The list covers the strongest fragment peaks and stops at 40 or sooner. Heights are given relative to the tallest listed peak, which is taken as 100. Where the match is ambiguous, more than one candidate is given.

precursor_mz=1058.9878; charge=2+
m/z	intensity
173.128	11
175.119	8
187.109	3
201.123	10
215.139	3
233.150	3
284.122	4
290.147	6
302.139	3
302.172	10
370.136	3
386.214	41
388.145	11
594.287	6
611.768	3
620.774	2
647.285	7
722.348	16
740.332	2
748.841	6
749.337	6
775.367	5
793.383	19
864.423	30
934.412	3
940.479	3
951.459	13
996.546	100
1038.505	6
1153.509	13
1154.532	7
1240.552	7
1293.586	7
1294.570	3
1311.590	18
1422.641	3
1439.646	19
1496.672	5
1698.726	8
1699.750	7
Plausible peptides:
1. KGGSYTQAASSDSAQGSDVSLT - 99%
PTMs: none
Explained intensity: 59%
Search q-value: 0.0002
Source protein: HLA class I histocompatibility antigen, A alpha chain (HLA-A, P04439)
Neutral mass: 2115.961 Da
Order not fixed by the main ion series: K1-T6, S17-D18, V19-S20, L21-T22
Fragment matches: b9 864.423, b15 1439.646, b8 793.383, b14 1311.590, b7 722.348, b10 951.459, b12 1153.509, internal SL-CO 173.128, internal QGSD 388.145, internal SL 201.123, y3-H2O 302.172, b18 1698.726, b13 1240.552, b14-H2O 1293.586, b14-H2O^2 647.285, b16^2 13C 749.337, b16^2 748.841, b6 594.287, b11 1038.505, b8-H2O 775.367, b16 1496.672, b13-H2O^2 611.768, y2-H2O 215.139, y2 233.150, b10-NH3 934.412, b15-NH3 1422.641, internal VS 187.109, b14-NH3 1294.570, b16-NH3^2 740.332, b13^2 620.774

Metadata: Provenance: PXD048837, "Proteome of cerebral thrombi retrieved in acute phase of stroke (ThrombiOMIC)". Sample organism: Homo sapiens. Experimental condition: material: cerebral thrombus; clinical group: acute ischemic stroke with large vessel occlusion; treatment: mechanical thrombectomy; extract: gel portion 130-40 kDa, in-gel tryptic digest. Proteins were digested with trypsin. Precursors were fragmented using HCD; instrument: Q Exactive.